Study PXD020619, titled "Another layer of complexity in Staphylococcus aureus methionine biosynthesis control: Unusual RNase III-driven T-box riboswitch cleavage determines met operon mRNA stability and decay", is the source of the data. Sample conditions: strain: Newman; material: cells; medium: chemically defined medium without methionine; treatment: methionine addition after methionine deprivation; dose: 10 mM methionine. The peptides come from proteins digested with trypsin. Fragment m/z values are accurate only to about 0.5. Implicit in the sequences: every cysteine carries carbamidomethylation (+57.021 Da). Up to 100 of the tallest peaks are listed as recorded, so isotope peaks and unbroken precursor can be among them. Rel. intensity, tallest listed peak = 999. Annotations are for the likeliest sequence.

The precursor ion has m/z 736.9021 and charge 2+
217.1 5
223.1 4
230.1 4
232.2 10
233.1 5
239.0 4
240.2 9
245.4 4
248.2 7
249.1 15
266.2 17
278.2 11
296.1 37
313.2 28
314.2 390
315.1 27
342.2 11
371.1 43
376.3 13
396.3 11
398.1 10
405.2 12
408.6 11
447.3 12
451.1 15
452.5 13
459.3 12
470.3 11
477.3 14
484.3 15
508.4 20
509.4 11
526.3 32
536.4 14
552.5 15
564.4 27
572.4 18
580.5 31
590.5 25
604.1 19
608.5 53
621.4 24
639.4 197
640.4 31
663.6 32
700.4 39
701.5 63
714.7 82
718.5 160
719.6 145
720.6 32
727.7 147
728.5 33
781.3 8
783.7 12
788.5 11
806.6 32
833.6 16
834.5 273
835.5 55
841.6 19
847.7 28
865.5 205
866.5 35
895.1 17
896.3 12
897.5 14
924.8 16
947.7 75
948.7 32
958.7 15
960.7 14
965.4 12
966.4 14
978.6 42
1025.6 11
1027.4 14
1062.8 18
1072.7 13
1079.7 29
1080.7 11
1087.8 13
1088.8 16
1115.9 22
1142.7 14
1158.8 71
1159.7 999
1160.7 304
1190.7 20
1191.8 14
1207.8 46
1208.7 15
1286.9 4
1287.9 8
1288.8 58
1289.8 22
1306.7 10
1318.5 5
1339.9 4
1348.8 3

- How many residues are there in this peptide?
  The peptide is 12 residues long.

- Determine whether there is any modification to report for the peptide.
  Yes, the peptide has a heavy SILAC label on R2 and a heavy SILAC label on R12.

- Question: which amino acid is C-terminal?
  Arginine, R.

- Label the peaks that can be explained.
  y2 +ER(+10) = 314.2, y4 +PD = 526.3, y5 +L = 639.4, y7 +PE = 865.5, y8 +I = 978.6, y9 +T = 1079.7, y10 +Q = 1207.8, b5 = 608.5, b7 +PE = 834.5, b8 +L = 947.7, b10 +PD = 1159.7, b11 +E = 1288.8, y4-H2O = 508.4, y5-H2O = 621.4, y10-NH3 = 1190.7, b5-H2O = 590.5, a5 = 580.5, a7 = 806.6, prec-H2O++ = 727.7, y5 M+1 = 640.4, b7 M+1 = 835.5, y7 M+1 = 866.5, b8 M+1 = 948.7, y9 M+1 = 1080.7, b10 M+1 = 1160.7, y10-NH3 M+1 = 1191.8, y10 M+1 = 1208.7, b11 M+1 = 1289.8

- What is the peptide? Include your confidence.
  1) VR(+10)QTIPELPDER(+10): secure, 99%

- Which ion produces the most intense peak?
  m/z 1159.7 is labelled b10, which refers to the first 10 residues (VRQTIPELPD), charge 1+.

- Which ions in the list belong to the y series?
  y2, y4, y5, y7, y8, y9 and y10.